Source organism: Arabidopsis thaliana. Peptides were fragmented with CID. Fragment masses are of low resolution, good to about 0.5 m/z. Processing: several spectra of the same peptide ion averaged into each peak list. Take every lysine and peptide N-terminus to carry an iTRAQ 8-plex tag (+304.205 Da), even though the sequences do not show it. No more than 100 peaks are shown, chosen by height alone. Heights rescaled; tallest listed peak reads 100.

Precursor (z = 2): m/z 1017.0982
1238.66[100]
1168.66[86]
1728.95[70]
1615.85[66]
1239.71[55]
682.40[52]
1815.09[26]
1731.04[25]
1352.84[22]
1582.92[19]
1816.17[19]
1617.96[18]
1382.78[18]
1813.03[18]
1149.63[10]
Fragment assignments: 1238.66 = y9 | 1615.85 = y12 | 682.40 = b3 | 1382.78 = b10 | 1582.92 = b12 | 1149.63 = y8-H2O | 1239.71 = y9 isotope
Peptide matches:
* ITYIAPAGQYSLK: 0.90
Modifications: only the fixed ones; Elemental formula: C81[13C]14H153N21[15N]2O25; Calculated monoisotopic mass: 2032.1818 Da; Bond coverage: 5 of 12; Organism: Arabidopsis thaliana; Order not fixed by the main ion series: T2-Y3, A5-Y10, S11-L12